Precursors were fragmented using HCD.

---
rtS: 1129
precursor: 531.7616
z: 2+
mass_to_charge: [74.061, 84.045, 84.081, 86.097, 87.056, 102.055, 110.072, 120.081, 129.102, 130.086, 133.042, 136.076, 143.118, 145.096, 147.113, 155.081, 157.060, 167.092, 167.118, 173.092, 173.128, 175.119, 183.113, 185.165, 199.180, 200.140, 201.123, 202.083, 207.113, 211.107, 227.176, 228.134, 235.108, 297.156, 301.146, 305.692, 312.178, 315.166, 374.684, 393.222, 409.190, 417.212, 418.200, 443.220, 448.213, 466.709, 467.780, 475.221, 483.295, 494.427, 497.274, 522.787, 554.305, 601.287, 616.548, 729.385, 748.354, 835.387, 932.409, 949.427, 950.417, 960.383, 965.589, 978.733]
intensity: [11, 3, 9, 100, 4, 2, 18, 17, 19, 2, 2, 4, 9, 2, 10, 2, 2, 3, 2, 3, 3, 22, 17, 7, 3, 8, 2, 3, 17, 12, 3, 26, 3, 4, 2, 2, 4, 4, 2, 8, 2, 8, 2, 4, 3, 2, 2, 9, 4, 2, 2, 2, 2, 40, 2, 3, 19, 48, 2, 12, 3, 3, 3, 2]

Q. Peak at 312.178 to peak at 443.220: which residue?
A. For a gap of 131.042, the match is methionine (M), with residue mass 131.040.

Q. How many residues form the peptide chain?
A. Residues: 9.

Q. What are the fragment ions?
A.
* 86.097 = immonium L/I
* 835.387 = y7
* 601.287 = y5
* 228.134 = b2
* 175.119 = y1
* 748.354 = y6
* 110.072 = immonium H
* 120.081 = immonium F
* 207.113 = internal SF-CO
* 211.107 = b2-NH3
* 949.427 = y8
* 475.221 = y8 2+
* 200.140 = a2
* 315.166 = b3
* 443.220 = y3
* 312.178 = y2
* 297.156 = b3-H2O
* 87.056 = immonium N
* 235.108 = internal SF
* 202.083 = internal NS
* 466.709 = y8-NH3 2+
* 932.409 = y8-NH3
* 374.684 = y6 2+
* 409.190 = y7-H2O 2+
* 301.146 = y5 2+
* 418.200 = y7 2+

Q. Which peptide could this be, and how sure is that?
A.
* LNSFASMHR, confident

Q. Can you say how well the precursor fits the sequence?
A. The calculated m/z equals 531.7611; accordingly, the error equals +0.9 ppm.

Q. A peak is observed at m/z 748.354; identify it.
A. m/z 748.354, ion y6, the last 6 residues (FASMHR), charge 1+.

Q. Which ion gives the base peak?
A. m/z 86.097 is immonium L/I: the immonium ion of leucine or isoleucine.